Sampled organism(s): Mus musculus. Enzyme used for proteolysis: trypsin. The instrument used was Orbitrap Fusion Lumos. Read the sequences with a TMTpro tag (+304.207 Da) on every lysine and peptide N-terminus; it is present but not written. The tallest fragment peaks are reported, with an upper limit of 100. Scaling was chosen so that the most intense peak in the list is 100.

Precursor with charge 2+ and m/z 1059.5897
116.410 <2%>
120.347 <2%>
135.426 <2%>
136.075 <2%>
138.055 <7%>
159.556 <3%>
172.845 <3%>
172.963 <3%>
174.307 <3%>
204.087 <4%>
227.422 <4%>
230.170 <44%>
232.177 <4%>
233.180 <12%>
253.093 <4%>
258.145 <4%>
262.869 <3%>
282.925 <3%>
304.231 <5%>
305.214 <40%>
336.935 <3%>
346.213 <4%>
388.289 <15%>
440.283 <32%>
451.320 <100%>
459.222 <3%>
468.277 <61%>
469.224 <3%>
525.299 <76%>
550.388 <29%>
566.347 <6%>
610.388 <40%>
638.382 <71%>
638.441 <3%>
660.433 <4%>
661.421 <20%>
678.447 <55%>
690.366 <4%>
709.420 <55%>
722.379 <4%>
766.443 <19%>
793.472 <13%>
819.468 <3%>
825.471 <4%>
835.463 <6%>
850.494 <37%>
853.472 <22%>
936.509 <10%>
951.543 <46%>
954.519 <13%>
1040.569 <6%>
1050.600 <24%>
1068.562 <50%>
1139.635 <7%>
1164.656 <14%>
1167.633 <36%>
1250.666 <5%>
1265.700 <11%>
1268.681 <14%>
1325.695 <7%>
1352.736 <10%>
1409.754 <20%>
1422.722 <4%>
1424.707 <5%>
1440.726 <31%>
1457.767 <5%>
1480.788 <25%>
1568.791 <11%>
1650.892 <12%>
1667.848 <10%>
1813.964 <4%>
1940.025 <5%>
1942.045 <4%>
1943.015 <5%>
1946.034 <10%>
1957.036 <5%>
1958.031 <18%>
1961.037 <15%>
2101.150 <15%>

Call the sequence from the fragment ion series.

The 2+ precursor ion, m/z 1059.5897, has neutral mass 2117.165 Da.

The y ladder begins at 19.018 (water plus a proton) and is read from the C-terminus:
y1 451.320: +432.302 = K(+304.21)
y2 550.388: +99.068 = V
y3 678.447: +128.059 = Q
y4 793.472: +115.025 = D
y5 850.494: +57.022 = G
y6 951.543: +101.049 = T
y8 1164.656: +213.113 = a gap (could be G + R, or N + V, in either order)
y9 1265.700: +101.044 = T
y10 1352.736: +87.036 = S
y11 1409.754: +57.018 = G
y12 1480.788: +71.034 = A
y14 1650.892: +170.104 = a gap (could be A + V, or G + L/I, in either order)
From the last y ion up to MH+: 467.28 = Y with the terminal +304.21

b series | from N-terminus | start H+ (1.007):
b1 468.277: +467.270 = Y with the terminal +304.21
b2 525.299: +57.022 = G
b3 638.382: +113.083 = L/I
b4 709.420: +71.038 = A
b5 766.443: +57.023 = G
b6 853.472: +87.029 = S
b7 954.519: +101.047 = T
b8 1068.562: +114.043 = N
b9 1167.633: +99.071 = V
b10 1268.681: +101.048 = T
b11 1325.695: +57.014 = G
b12 1440.726: +115.031 = D
b13 1568.791: +128.065 = Q
b14 1667.848: +99.057 = V
Taking water and the last b ion from MH+ leaves 432.31 = K(+304.21)

The peptide assignment is YGIAGSTNVTGDQVK, for which the calculated mass is 2117.161 Da. The mass differences alone cannot distinguish L from I.

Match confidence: 0.99
What each peak is: [(136.075, "immonium Y"), (258.145, "VTG internal"), (305.214, "whole tag"), (440.283, "a1"), (451.320, "y1"), (468.277, "b1"), (525.299, "b2"), (550.388, "y2"), (610.388, "a3"), (638.382, "b3"), (660.433, "y3-H2O"), (661.421, "y3-NH3"), (678.447, "y3"), (709.420, "b4"), (766.443, "b5"), (793.472, "y4"), (835.463, "b6-H2O"), (850.494, "y5"), (853.472, "b6"), (936.509, "b7-H2O"), (951.543, "y6"), (954.519, "b7"), (1040.569, "a8"), (1068.562, "b8"), (1139.635, "a9"), (1164.656, "y8"), (1167.633, "b9"), (1250.666, "b10-H2O"), (1265.700, "y9"), (1268.681, "b10"), (1325.695, "b11"), (1352.736, "y10"), (1409.754, "y11"), (1422.722, "b12-H2O"), (1440.726, "b12"), (1480.788, "y12"), (1568.791, "b13"), (1650.892, "y14"), (1667.848, "b14")]